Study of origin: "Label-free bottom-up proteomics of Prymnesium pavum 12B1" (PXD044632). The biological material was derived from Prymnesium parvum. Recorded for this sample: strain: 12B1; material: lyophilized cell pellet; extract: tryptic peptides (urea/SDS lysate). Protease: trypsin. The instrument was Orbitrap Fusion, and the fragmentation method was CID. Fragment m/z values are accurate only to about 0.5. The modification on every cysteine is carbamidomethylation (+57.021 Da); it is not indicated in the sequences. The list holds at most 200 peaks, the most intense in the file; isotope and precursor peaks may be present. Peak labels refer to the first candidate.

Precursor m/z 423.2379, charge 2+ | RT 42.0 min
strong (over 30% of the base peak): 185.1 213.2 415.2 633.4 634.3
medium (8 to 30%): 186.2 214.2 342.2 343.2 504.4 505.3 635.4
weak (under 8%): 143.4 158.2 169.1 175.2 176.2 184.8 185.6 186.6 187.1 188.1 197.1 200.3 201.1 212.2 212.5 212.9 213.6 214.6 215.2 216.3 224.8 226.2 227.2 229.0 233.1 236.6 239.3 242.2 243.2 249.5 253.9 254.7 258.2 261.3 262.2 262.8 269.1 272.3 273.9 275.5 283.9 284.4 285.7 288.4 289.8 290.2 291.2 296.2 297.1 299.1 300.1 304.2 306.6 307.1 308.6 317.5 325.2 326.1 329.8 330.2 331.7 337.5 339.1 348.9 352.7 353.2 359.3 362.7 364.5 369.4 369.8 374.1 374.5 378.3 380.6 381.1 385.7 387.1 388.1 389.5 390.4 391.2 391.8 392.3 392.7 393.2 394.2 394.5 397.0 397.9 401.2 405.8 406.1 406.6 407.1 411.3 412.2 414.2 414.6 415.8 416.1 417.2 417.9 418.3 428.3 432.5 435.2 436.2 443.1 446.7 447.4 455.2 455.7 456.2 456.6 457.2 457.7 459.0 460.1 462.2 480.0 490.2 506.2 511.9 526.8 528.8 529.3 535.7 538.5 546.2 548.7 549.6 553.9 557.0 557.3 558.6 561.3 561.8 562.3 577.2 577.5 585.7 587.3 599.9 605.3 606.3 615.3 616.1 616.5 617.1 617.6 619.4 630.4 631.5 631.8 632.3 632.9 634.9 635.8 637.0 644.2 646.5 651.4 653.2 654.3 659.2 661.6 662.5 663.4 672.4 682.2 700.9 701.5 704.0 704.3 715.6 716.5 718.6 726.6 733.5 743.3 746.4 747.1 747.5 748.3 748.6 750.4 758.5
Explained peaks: 185.1 -> a2; 213.2 -> b2; 290.2 -> y2; 342.2 -> b3; 391.2 -> y3; 415.2 -> prec-NH3++; 455.2 -> b4; 504.4 -> y4; 615.3 -> y5-H2O; 616.1 -> y5-H2O iso1; 616.5 -> y5-NH3; 633.4 -> y5
Hits:
1. VIELTDR: 99%
Formula: C36H64N10O13
Backbone bonds with an ion: 4 of 6
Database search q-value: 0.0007
Protein: sulfate adenylyltransferase (AB1Y20_018687, A0AB34JS56)
Residues: 59-65
Taxon: Prymnesium parvum
Observed mass: 844.461 Da
Order not fixed by the main ion series: V1-I2, D6-R7